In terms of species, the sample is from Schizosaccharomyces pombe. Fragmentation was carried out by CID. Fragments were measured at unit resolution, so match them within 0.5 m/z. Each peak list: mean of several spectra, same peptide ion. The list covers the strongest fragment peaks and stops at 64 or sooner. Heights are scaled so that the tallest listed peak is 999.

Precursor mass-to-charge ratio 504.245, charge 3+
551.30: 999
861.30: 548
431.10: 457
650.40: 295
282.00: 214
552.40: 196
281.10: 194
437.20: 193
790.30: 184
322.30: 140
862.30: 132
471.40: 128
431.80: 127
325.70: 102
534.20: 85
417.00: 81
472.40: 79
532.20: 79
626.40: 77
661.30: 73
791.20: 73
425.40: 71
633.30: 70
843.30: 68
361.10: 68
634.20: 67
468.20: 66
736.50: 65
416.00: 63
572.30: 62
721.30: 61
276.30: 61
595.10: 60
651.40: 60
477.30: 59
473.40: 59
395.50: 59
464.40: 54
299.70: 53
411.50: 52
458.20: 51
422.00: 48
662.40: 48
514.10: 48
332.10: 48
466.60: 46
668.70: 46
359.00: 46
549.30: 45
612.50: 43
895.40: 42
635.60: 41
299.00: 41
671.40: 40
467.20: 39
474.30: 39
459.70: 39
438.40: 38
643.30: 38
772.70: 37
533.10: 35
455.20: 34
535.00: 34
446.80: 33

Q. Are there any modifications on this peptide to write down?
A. Yes, modified as follows: oxidation on M1.

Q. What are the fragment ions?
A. y3 +DFR at 437.20, y4 +N at 551.30, y5 +V at 650.40, y5²⁺ at 325.70, y6 +A at 721.30, b3 +M(ox)LA at 332.10, b5 +SI at 532.20, b6 +E at 661.30, b7 +E at 790.30, b8 +A at 861.30, b8²⁺ at 431.10, y4-NH3 at 534.20, y2 or b6-H2O²⁺ at 322.30, y3+i at 438.40, b5+i at 533.10, y4+i at 552.40, y5+i at 651.40, b7+i at 791.20, b8+i at 862.30

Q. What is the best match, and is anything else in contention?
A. M(ox)LASIEEAVNDFR, almost certain

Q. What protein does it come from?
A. 3,4-dihydroxy-2-butanone 4-phosphate synthase (SPBC23E6.06c, O60181), residues 1 to 13.

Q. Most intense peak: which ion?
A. m/z 551.30 corresponds to y4, i.e. the last 4 residues (NDFR), charge 1+.

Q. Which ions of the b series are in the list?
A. b3, b5, b6, b7 and b8.